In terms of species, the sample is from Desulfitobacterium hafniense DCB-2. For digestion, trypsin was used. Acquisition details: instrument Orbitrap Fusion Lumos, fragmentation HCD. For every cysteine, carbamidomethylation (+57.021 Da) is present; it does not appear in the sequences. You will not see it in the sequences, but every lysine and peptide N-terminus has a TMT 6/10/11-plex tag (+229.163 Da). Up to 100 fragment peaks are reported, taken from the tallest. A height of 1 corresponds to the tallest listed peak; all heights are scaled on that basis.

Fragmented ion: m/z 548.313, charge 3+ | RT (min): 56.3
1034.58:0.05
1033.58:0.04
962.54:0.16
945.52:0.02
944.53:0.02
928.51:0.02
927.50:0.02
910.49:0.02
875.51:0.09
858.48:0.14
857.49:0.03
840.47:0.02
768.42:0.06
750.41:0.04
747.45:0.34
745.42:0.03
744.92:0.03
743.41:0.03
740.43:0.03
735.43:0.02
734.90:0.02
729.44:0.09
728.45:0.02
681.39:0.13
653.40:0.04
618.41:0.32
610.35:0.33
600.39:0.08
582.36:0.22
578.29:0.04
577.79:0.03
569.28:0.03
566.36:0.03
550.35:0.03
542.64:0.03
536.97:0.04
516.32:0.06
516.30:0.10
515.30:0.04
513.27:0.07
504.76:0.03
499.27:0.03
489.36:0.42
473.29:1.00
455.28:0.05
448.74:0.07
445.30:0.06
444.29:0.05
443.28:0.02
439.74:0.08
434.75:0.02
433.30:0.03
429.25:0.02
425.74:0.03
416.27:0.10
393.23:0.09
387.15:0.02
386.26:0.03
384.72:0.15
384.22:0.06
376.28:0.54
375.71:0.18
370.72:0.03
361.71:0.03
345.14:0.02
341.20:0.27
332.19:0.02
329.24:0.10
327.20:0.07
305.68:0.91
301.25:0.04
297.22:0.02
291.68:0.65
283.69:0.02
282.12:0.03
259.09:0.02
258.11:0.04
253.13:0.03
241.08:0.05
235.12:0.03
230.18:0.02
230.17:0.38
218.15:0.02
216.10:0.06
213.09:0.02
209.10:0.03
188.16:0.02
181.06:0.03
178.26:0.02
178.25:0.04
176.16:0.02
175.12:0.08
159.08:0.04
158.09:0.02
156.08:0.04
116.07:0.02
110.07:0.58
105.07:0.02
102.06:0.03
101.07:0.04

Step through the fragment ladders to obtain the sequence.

Precursor m/z = 548.313, charge = 3+, neutral mass = 1641.917 Da.

Take water plus a proton (19.018) as the start and read the y series from the C-terminus:
y1 376.28: +357.26 = K(+229.16)
y2 489.36: +113.08 = L/I
y3 618.41: +129.05 = E
y4 747.45: +129.04 = E
y5 875.51: +128.06 = Q
y6 962.54: +87.03 = S
y7 1033.58: +71.04 = A
Step from the last y ion to MH+: 609.34 = a gap of unknown composition

Reading the b ions from the N-terminus, with a proton (1.007) as the start:
b1 329.24: +328.23 = V with the terminal +229.16
b2 416.27: +87.03 = S
b3 473.29: +57.02 = G
b4 610.35: +137.06 = H
b5 681.39: +71.04 = A
b6 768.42: +87.03 = S

VSGHASQEELK matches; calculated mass 1641.909 Da. Caveat: nothing in these steps tells L from I.

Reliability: near certain, 99%
Peak assignments:
101.07 immonium Q
102.06 immonium E
110.07 immonium H
159.08 internal AS
209.10 internal HA
216.10 internal SQ
230.17 cleaved tag
241.08 internal EE-H2O
258.11 internal QE
259.09 internal EE
282.12 internal SGH
301.25 a(1)
305.68 b(4)++
329.24 b(1)
332.19 b(5)-H2O++
341.20 b(5)++
345.14 internal SQE
375.71 b(6)-H2O++
376.28 y(1)
384.72 b(6)++
387.15 internal QEE
416.27 b(2)
429.25 y(5)-H2O++
439.74 b(7)-H2O++
445.30 a(3)
448.74 b(7)++
455.28 b(3)-H2O
473.29 b(3)
489.36 y(2)
513.27 b(8)++
542.64 p-NH3+++
569.28 b(9)-NH3++
577.79 b(9)++
578.29 b(9)++ 13C
582.36 a(4)
600.39 y(3)-H2O
610.35 b(4)
618.41 y(3)
653.40 a(5)
681.39 b(5)
729.44 y(4)-H2O
740.43 a(6)
747.45 y(4)
750.41 b(6)-H2O
768.42 b(6)
857.49 y(5)-H2O
858.48 y(5)-NH3
875.51 y(5)
944.53 y(6)-H2O
945.52 y(6)-NH3
962.54 y(6)
1033.58 y(7)
1034.58 y(7) 13C